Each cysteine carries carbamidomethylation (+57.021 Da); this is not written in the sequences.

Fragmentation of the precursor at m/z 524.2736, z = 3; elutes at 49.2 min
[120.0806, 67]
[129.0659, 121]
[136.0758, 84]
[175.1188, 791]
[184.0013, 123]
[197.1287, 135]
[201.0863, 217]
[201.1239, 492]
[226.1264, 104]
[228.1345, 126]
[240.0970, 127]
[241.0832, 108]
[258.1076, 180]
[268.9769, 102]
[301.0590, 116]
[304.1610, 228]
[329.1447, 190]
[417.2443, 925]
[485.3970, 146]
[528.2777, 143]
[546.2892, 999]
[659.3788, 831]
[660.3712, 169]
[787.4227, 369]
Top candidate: GGLQEVAEQLELER
Probability correct: 0.99
Not ruled out: none found
Formula: C66H111N19O25; Monoisotopic mass: 1569.7999 Da; Share of listed intensity explained: 74%; Bond coverage: 7 of 13; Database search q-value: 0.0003; Protein: CCR4-NOT transcription complex subunit 7 (CNOT7, Q9UIV1); Organism: Homo sapiens
Peak labels:
ion	m/z
y1	175.1188
int AE	201.0863
b3	228.1345
int QE-H2O	240.0970
int QE	258.1076
y2	304.1610
int AEQ	329.1447
y3	417.2443
y4-H2O	528.2777
y4	546.2892
y5	659.3788
y6	787.4227

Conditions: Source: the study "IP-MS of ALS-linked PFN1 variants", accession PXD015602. Sample from Homo sapiens. Recorded for this sample: extract: immunoprecipitation of PFN1. Proteins were subjected to digestion with trypsin. Mass spectrometer: Q Exactive. Fragmentation method: HCD.